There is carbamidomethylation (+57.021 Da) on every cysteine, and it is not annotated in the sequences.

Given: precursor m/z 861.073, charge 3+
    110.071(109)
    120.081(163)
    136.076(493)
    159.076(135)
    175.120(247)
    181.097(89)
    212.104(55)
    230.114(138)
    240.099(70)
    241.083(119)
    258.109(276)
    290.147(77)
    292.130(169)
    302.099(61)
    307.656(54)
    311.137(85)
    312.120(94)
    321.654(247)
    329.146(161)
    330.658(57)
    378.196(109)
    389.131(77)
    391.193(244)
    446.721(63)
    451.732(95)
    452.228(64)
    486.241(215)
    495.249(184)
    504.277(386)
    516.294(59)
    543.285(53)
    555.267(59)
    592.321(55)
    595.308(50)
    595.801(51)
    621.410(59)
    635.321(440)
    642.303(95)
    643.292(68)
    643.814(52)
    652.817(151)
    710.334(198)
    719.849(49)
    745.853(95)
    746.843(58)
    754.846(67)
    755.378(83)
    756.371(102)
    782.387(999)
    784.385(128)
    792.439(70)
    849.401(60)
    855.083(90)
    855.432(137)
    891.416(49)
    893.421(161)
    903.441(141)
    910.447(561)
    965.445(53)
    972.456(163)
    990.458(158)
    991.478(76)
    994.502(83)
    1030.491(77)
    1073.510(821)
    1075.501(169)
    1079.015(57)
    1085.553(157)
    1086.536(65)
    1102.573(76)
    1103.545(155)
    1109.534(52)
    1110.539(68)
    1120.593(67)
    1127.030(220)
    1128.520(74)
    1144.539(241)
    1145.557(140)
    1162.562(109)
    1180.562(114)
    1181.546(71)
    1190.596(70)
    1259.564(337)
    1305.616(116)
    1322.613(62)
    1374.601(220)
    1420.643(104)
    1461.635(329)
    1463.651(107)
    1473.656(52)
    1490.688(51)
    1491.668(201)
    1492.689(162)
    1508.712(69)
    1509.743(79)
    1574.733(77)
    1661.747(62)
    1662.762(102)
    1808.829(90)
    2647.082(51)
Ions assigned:
175.120 y(1)+ +R
290.147 y(2)+ +D
391.193 y(3)+ +T
504.277 y(4)+ +L
635.321 y(5)+ +M
782.387 y(6)+ +F
910.447 y(7)+ +Q
1073.510 y(8)+ +Y
1144.539 y(9)+ +A
1259.564 y(10)+ +N(deam)
1374.601 y(11)+ +D
1461.635 y(12)+ +S
1574.733 y(13)+ +I
1661.747 y(14)+ +S
1808.829 y(15)+ +F
1127.030 y(19)++
1162.562 y(20)++ +A
258.109 b(2)+ +QE
329.146 b(3)+ +A
330.658 b(6)++ +PPH
1120.593 b(10)+
1508.712 b(14)+
754.846 b(14)++
893.421 y(7)-NH3+
446.721 y(7)-H2O++
240.099 b(2)-H2O+
241.083 b(2)-NH3+
311.137 b(3)-H2O+
312.120 b(3)-NH3+
642.303 b(6)-H2O+
643.292 b(6)-NH3+
321.654 b(6)-H2O++
755.378 b(7)-H2O+
756.371 b(7)-NH3+
378.196 b(7)-H2O++
903.441 b(8)-NH3+
451.732 b(8)-H2O++
452.228 b(8)-NH3++
990.458 b(9)-NH3+
495.249 b(9)-H2O++
1102.573 b(10)-H2O+
1103.545 b(10)-NH3+
1190.596 b(11)-NH3+
595.308 b(11)-H2O++
595.801 b(11)-NH3++
1305.616 b(12)-NH3+
652.817 b(12)-H2O++
1420.643 b(13)-NH3+
710.334 b(13)-H2O++
1490.688 b(14)-H2O+
1491.668 b(14)-NH3+
745.853 b(14)-H2O++
891.416 b(16)-H2O++
965.445 b(17)-NH3++
230.114 a(2)+
855.083 p-H2O+++
292.130 YQ internal
302.099 DN(deam)A internal
389.131 SDN(deam)A internal
592.321 PPHIF internal
110.071 imm. H
120.081 imm. F
136.076 imm. Y
1662.762 y(14)+ isotope
Top hit: QEAPPHIFSISDN(deam)AYQFMLTDR
Confidence: confident
Close rivals: none found
Mods: deamidation on N13
Elemental formula: C115H169N29O37S
Monoisotopic mass: 2580.1955 Da
Bond coverage: 18 of 21
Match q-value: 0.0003
Measured neutral mass: 2580.197 Da
Stretches of unproven order: Q1-E2, P4-H6

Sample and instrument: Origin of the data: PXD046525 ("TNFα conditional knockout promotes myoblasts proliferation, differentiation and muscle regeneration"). Organism: Mus musculus. Protease for the digest: trypsin. Precursors were fragmented using HCD; instrument: Orbitrap Exploris 480.